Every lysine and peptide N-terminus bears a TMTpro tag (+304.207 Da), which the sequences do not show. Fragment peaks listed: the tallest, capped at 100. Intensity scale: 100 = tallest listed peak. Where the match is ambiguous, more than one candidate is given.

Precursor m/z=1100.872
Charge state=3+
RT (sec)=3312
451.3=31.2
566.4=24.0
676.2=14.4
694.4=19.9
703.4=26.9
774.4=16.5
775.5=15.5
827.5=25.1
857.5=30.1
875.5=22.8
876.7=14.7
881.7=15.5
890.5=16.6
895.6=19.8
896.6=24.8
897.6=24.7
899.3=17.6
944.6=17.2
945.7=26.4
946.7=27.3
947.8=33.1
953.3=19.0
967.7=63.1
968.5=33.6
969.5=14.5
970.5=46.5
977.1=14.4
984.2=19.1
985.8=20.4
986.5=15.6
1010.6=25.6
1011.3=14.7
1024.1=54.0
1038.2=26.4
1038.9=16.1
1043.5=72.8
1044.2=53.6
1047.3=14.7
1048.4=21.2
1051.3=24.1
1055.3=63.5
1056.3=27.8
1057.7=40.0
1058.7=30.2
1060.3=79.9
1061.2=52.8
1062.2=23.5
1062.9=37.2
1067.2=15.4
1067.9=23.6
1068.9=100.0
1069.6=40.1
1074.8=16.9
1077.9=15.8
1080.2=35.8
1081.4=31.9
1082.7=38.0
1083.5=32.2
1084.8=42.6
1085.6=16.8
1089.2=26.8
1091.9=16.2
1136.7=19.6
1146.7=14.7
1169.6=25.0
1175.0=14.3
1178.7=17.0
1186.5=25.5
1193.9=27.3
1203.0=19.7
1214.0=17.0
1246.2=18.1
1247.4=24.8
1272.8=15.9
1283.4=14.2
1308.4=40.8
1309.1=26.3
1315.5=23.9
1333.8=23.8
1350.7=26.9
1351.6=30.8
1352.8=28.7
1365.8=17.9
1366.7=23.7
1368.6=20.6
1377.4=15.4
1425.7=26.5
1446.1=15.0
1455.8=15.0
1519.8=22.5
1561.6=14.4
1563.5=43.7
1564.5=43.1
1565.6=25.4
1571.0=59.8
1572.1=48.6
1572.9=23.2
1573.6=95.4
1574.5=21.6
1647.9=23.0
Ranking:
  SSSQYIESFWQSSQSQNFTAHDK	near certain
Modifications: only the fixed ones
Intensity explained: 17%
Cleavages seen: 12 of 22
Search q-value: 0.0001
From protein: Torsin-1A-interacting protein 1 (TOR1AIP1, Q5JTV8)
Observed mass: 3299.594 Da
Residues whose order the peaks leave open: S1-Q4, E7-S8, F9-W10, S12-Q14, S15-Q16, N17-F18, H21-D22
Peak identities: {"451.3": "y_1", "703.4": "y_3", "774.4": "y_4", "875.5": "y_5", "1136.7": "y_7", "1351.6": "y_9", "827.5": "y_12 2+", "694.4": "b_4", "857.5": "b_5", "970.5": "b_6", "1186.5": "b_8", "1519.8": "b_10", "1647.9": "b_11", "1425.7": "b_22 2+", "1169.6": "b_8-NH3", "566.4": "y_2 or b_3", "1333.8": "b_9 or y_9-H2O", "1368.6": "y_20 2+ or b_21 2+", "1352.8": "y_9 M+1"}

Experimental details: Material from Homo sapiens was analysed. Sample conditions: strain: HEK293T; material: cultured cells; extract: AHA-labelled newly synthesized proteins, streptavidin enrichment. Digested with trypsin. Setup: Orbitrap Fusion Lumos, CID. Expect fragment mass errors of up to 0.5 m/z.